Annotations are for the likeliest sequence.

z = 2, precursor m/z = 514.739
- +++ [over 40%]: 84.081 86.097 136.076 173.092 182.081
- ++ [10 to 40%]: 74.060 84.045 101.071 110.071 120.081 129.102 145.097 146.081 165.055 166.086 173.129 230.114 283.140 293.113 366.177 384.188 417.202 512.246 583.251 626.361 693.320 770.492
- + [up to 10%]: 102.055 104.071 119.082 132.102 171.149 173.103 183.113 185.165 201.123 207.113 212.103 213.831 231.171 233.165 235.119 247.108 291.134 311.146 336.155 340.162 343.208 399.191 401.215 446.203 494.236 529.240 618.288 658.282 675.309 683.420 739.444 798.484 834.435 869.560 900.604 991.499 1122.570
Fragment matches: y1 +Y at 182.081 | y6 at 693.320 | b2 +TA at 173.092 | b3 +Y at 336.155 | b6 +PGQ at 618.288 | y2-NH3 at 293.113 | y6-H2O at 675.309 | a1 at 74.060 | a2 at 145.097 | internal PGQ at 283.140 | internal PGQT at 384.188 | internal YPGQ at 446.203 | internal PGQTQ at 512.246 | immonium Q-NH3 at 84.045 | immonium Q at 101.071 | immonium Y at 136.076
Leading candidate: TAYPGQTQY (firm)
Modified residues: none | Theoretical neutral mass: 1027.4611 Da | Bonds covered: 4 of 8 | Protein match: Protein phosphatase EYA3 (EYA3, Q99504) | Observed mass: 1027.463 Da | Residues whose order the peaks leave open: T1-A2, P4-Q6, T7-Q8

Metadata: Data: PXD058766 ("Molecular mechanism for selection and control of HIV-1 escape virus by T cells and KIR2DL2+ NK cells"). The study's record names Homo sapiens and Human immunodeficiency virus 1. Conditions of this sample: strain: CD4.221-C*12:02; material: B lymphoblastoid cells; treatment: HIV-1 NL4-3 PolV472A infection; genotype: virus Pol V472A mutant; time: 3 days post infection; extract: HLA class I peptides (W6/32 immunoprecipitation); fraction: odd fraction pool. Protease treatment was omitted before the peptides were measured. The data come from Q Exactive HF.